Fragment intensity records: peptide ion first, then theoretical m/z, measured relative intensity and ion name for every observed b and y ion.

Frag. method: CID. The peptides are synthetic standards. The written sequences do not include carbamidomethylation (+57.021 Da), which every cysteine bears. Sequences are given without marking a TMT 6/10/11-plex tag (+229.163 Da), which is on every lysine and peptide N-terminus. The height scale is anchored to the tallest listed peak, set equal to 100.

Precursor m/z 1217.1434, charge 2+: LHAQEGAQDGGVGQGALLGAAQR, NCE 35
480.31 | 6% "b2"
502.27 | 5% "y5"
551.35 | 5% "b3"
615.36 | 3% "y6"
647.32 | 1% "b11++"
679.41 | 7% "b4"
728.44 | 4% "y7"
799.48 | 2% "y8"
808.45 | 13% "b5"
817.91 | 1% "b15++"
853.43 | 2% "b16++"
856.50 | 6% "y9"
865.47 | 4% "b6"
909.97 | 2% "b17++"
936.51 | 8% "b7"
966.51 | 1% "b18++"
984.56 | 2% "y10"
995.02 | 1% "b19++"
1030.54 | 2% "b20++"
1041.58 | 12% "y11"
1046.02 | 7% "y22++"
1064.57 | 12% "b8"
1066.06 | 4% "b21++"
1130.09 | 1% "b22++"
1140.65 | 3% "y12"
1179.60 | 75% "b9"
1197.67 | 3% "y13"
1236.62 | 4% "b10"
1254.69 | 100% "y14"
1293.64 | 3% "b11"
1369.72 | 10% "y15"
1392.71 | 6% "b12"
1449.73 | 2% "b13"
1497.78 | 4% "y16"
1568.81 | 2% "y17"
1577.79 | 3% "b14"
1625.84 | 13% "y18"
1634.81 | 1% "b15"
1705.85 | 2% "b16"
1754.88 | 4% "y19"
1818.93 | 2% "b17"
1882.94 | 2% "y20"
1932.01 | 3% "b18"
1953.97 | 5% "y21"

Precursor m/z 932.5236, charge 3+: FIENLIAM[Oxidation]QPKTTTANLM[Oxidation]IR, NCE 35
619.37 | 33% "b3"
733.41 | 33% "b4"
745.93 | 100% "y11++"
846.49 | 67% "b5"
959.58 | 67% "b6"
1030.61 | 33% "b7"
1210.17 | 33% "y19++"

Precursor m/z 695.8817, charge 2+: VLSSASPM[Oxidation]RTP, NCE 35
217.12 | 1% "y2"
329.24 | 35% "b1"
373.22 | 3% "y3"
442.32 | 34% "b2"
520.25 | 2% "y4"
529.35 | 21% "b3"
531.77 | 2% "y10++"
587.83 | 69% "b9++"
616.39 | 39% "b4"
617.31 | 28% "y5"
638.35 | 100% "b10++"
704.34 | 8% "y6"
774.46 | 54% "b6"
775.38 | 26% "y7"
862.41 | 11% "y8"
871.51 | 2% "b7"
949.44 | 25% "y9"
1018.54 | 5% "b8"
1062.52 | 38% "y10"
1174.65 | 1% "b9"

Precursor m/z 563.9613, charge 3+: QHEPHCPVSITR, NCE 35
175.12 | 2% "y1"
248.15 | 5% "b2++"
276.17 | 1% "y2"
312.67 | 3% "b3++"
336.71 | 2% "y6++"
358.23 | 7% "b1"
361.20 | 6% "b4++"
389.25 | 2% "y3"
416.72 | 9% "y7++"
429.72 | 25% "b5++"
476.28 | 6% "y4"
485.25 | 12% "y8++"
495.29 | 37% "b2"
509.74 | 26% "b6++"
533.78 | 100% "y9++"
575.35 | 4% "y5"
598.30 | 1% "y10++"
607.80 | 3% "b8++"
624.33 | 88% "b3"
651.32 | 1% "b9++"
666.83 | 2% "y11++"
672.40 | 87% "y6"
707.86 | 2% "b10++"
721.38 | 4% "b4"
758.38 | 4% "b11++"
832.43 | 40% "y7"
858.44 | 6% "b5"
969.49 | 2% "y8"
1066.55 | 3% "y9"

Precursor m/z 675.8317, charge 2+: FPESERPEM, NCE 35
376.15 | 11% "y3"
377.24 | 43% "b1"
474.29 | 11% "b2"
488.26 | 46% "b6++"
532.25 | 14% "y4"
536.78 | 6% "b7++"
601.31 | 60% "b8++"
603.33 | 23% "b3"
661.30 | 6% "y5"
690.37 | 3% "b4"
748.33 | 23% "y6"
819.41 | 14% "b5"
877.37 | 3% "y7"
974.42 | 100% "y8"
975.51 | 29% "b6"

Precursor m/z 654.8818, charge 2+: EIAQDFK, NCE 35
359.21 | 25% "b1"
376.28 | 11% "y1"
472.30 | 19% "b2"
523.34 | 100% "y2"
543.33 | 16% "b3"
638.37 | 13% "y3"
671.39 | 10% "b4"
766.43 | 11% "y4"
786.42 | 92% "b5"
837.47 | 29% "y5"
933.49 | 7% "b6"
950.55 | 20% "y6"

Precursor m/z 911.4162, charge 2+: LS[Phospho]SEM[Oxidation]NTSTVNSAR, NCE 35
333.19 | 16% "y3"
343.25 | 33% "b1"
447.23 | 43% "y4"
475.24 | 8% "y9++"
510.25 | 39% "b2"
546.30 | 21% "y5"
548.76 | 5% "y10++"
597.28 | 4% "b3"
647.35 | 44% "y6"
656.79 | 9% "y12++"
726.33 | 61% "b4"
734.38 | 59% "y7"
740.29 | 9% "y13++"
835.43 | 69% "y8"
873.36 | 42% "b5"
949.47 | 28% "y9"
987.41 | 22% "b6"
1088.45 | 12% "b7"
1096.51 | 49% "y10"
1175.49 | 2% "b8"
1225.55 | 26% "y11"
1276.53 | 5% "b9"
1312.58 | 100% "y12"
1375.60 | 8% "b10"
1479.58 | 17% "y13"
1489.64 | 3% "b11"
1576.68 | 1% "b12"
1647.71 | 10% "b13"

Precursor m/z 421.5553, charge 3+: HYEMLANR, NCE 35
175.12 | 3% "y1"
184.12 | 2% "b1++"
237.15 | 5% "y4++"
265.65 | 14% "b2++"
289.16 | 9% "y2"
302.67 | 8% "y5++"
330.17 | 100% "b3++"
360.20 | 65% "y3"
367.23 | 48% "b1"
395.69 | 84% "b4++"
448.72 | 6% "y7++"
452.23 | 13% "b5++"
473.28 | 58% "y4"
487.75 | 4% "b6++"
530.29 | 12% "b2"
544.77 | 2% "b7++"
604.32 | 65% "y5"
659.34 | 25% "b3"
733.37 | 8% "y6"
790.38 | 15% "b4"

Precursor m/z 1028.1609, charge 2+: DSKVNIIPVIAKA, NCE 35
345.20 | 4% "b1"
432.23 | 1% "b2"
447.31 | 10% "y2"
518.35 | 19% "y3"
558.34 | 7% "b6++"
614.89 | 10% "b7++"
631.43 | 15% "y4"
663.41 | 3% "b8++"
712.95 | 6% "b9++"
730.50 | 2% "y5"
769.49 | 4% "b10++"
789.49 | 18% "b3"
805.01 | 3% "b11++"
812.55 | 5% "y11++"
827.56 | 100% "y6"
856.07 | 92% "y12++"
888.56 | 16% "b4"
940.64 | 30% "y7"
983.64 | 73% "b12++"
1002.60 | 23% "b5"
1053.72 | 8% "y8"
1115.68 | 47% "b6"
1167.77 | 20% "y9"
1228.77 | 77% "b7"
1266.83 | 11% "y10"
1325.82 | 1% "b8"
1424.89 | 12% "b9"
1537.97 | 11% "b10"
1609.01 | 7% "b11"
1711.12 | 4% "y12"

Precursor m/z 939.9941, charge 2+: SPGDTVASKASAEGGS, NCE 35
317.20 | 18% "b1"
471.28 | 3% "b3"
578.24 | 1% "y7"
586.30 | 78% "b4"
651.38 | 14% "b9++"
687.35 | 35% "b5"
730.41 | 19% "b11++"
765.93 | 29% "b12++"
781.90 | 14% "y15++"
786.42 | 14% "b6"
830.45 | 100% "b13++"
857.46 | 13% "b7"
858.96 | 21% "b14++"
887.47 | 23% "b15++"
944.49 | 2% "b8"
1022.53 | 20% "y9"
1093.57 | 26% "y10"
1192.64 | 8% "y11"
1293.68 | 72% "y12"
1301.75 | 3% "b9"
1372.78 | 3% "b10"
1408.71 | 3% "y13"
1465.73 | 3% "y14"
1562.79 | 37% "y15"

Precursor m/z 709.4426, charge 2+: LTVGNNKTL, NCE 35
343.25 | 47% "b1"
444.30 | 45% "b2"
543.37 | 33% "b3"
590.41 | 15% "y3"
593.37 | 76% "b7++"
600.39 | 15% "b4"
643.90 | 79% "b8++"
704.45 | 5% "y4"
714.43 | 6% "b5"
818.49 | 15% "y5"
828.48 | 14% "b6"
875.51 | 100% "y6"
974.58 | 46% "y7"
1075.63 | 98% "y8"

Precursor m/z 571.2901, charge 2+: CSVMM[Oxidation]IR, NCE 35
175.12 | 31% "y1"
283.64 | 2% "y4++"
288.20 | 22% "y2"
376.69 | 8% "y6++"
390.20 | 47% "b1"
435.24 | 5% "y3"
477.23 | 27% "b2"
576.30 | 47% "b3"
665.35 | 12% "y5"
707.34 | 100% "b4"
752.38 | 41% "y6"
854.38 | 69% "b5"
967.46 | 38% "b6"

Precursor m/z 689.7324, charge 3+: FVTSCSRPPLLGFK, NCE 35
376.28 | 20% "y1"
377.24 | 29% "b1"
403.77 | 1% "y5++"
452.30 | 5% "y6++"
476.31 | 18% "b2"
500.82 | 30% "y7++"
523.34 | 11% "y2"
534.28 | 78% "b7++"
577.35 | 12% "b3"
578.87 | 3% "y8++"
580.37 | 43% "y3"
582.81 | 4% "b8++"
622.39 | 17% "y9++"
631.33 | 2% "b9++"
664.39 | 10% "b4"
693.45 | 11% "y4"
702.41 | 7% "y10++"
744.42 | 12% "b11++"
745.92 | 16% "y11++"
772.93 | 7% "b12++"
796.45 | 73% "y12++"
806.53 | 10% "y5"
824.42 | 13% "b5"
845.98 | 100% "y13++"
903.59 | 12% "y6"
911.45 | 12% "b6"
1000.64 | 77% "y7"
1067.55 | 8% "b7"
1487.82 | 1% "b11"

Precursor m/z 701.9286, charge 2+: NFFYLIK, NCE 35
344.21 | 50% "b1"
376.28 | 98% "y1"
489.36 | 76% "y2"
491.28 | 67% "b2"
602.44 | 73% "y3"
638.35 | 92% "b3"
765.51 | 96% "y4"
801.41 | 81% "b4"
912.58 | 90% "y5"
914.50 | 100% "b5"
1027.58 | 67% "b6"
1059.64 | 54% "y6"